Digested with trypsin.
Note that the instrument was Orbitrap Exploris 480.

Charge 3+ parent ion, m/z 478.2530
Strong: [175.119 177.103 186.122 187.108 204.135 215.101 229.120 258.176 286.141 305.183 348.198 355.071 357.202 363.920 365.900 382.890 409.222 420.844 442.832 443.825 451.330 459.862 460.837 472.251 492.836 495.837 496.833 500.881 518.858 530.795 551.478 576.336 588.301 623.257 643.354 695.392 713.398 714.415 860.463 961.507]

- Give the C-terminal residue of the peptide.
  Lysine (K)

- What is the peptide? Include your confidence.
  SGLDVTFHSIATGK [0.99]

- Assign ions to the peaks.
  186.122	y2-H2O
187.108	y2-NH3
204.135	y2
286.141	int. GLD
305.183	y3
348.198	y7-H2O 2+
357.202	y7 2+
409.222	int. HSIA
472.251	precursor-H2O 3+
530.795	y10 2+
576.336	y6
588.301	y11 2+
695.392	y7-H2O
713.398	y7
860.463	y8
961.507	y9

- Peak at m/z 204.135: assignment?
  m/z 204.135 is assigned as y2, that is, the last 2 residues (GK), charge 1+.

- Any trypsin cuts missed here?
  None were missed.